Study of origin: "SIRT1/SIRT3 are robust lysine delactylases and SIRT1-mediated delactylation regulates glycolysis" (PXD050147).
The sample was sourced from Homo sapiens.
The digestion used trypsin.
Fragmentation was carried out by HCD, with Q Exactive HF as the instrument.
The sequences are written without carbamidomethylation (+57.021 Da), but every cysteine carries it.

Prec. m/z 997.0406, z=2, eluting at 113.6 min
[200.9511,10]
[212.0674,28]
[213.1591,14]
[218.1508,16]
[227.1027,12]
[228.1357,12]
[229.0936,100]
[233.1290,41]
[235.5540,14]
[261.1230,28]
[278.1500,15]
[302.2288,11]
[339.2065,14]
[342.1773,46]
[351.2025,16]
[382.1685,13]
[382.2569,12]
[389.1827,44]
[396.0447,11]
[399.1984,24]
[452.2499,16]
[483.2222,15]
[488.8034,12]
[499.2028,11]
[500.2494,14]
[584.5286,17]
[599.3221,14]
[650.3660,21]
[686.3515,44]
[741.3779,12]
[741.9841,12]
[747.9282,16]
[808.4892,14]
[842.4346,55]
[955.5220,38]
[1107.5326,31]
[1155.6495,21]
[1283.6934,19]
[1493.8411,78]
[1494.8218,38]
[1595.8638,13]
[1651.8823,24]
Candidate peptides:
1. NNLGTPLQK[+72.0211]LGVSFSFAK, 75%
Fragment assignments:
  229.0936 b2
  1493.8411 y13
  842.4346 y8
  342.1773 b3
  686.3515 y6
  955.5220 y9
  212.0674 b2-NH3
  399.1984 b4
  1651.8823 y15
  1155.6495 y10
  1283.6934 y11
  452.2499 y4
  218.1508 y2
  483.2222 b5-NH3
  599.3221 y5
  500.2494 b5
  382.1685 b4-NH3
  228.1357 internal NL